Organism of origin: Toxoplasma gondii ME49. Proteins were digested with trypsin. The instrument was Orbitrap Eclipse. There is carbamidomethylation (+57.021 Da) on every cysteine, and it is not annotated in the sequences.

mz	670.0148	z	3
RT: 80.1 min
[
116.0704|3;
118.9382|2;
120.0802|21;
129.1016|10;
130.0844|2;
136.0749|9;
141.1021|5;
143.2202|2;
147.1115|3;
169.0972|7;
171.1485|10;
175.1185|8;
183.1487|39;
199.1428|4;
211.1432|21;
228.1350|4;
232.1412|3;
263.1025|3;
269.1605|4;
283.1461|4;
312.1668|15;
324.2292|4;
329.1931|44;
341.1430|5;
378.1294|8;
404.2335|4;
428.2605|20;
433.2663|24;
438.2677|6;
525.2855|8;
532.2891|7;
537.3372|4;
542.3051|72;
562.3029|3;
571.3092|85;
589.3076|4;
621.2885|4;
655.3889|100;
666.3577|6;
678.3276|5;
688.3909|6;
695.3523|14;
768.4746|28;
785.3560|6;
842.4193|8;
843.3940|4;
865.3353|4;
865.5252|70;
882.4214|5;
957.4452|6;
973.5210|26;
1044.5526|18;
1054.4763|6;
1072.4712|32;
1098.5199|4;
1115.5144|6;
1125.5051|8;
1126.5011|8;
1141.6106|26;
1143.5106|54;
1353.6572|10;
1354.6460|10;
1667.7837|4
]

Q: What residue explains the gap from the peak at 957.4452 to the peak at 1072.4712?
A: A gap of 115.0260 fits aspartate (D), residue mass 115.0269.

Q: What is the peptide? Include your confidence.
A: KFQQYFDDAPILNVPGR
How sure: 99%
Runners-up: n/a

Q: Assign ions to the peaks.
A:
y1	175.1185
y2	232.1412
y3	329.1931
y4	428.2605
y5	542.3051
y6	655.3889
y7	768.4746
y8	865.5252
y8 2+	433.2663
b3	404.2335
b4	532.2891
b5	695.3523
b6	842.4193
b7	957.4452
b8	1072.4712
b9	1143.5106
b11	1353.6572
y3-NH3	312.1668
b5-NH3	678.3276
b9-H2O	1125.5051
a9	1115.5144
int AP-CO	141.1021
int AP	169.0972
int PI-CO	183.1487
int PI	211.1432
int LN	228.1350
int FD	263.1025
int PIL	324.2292
int FDD	378.1294
int PILN	438.2677
int PILNV	537.3372
Imm-F	120.0802
Imm-Y	136.0749
b9-H2O iso1	1126.5011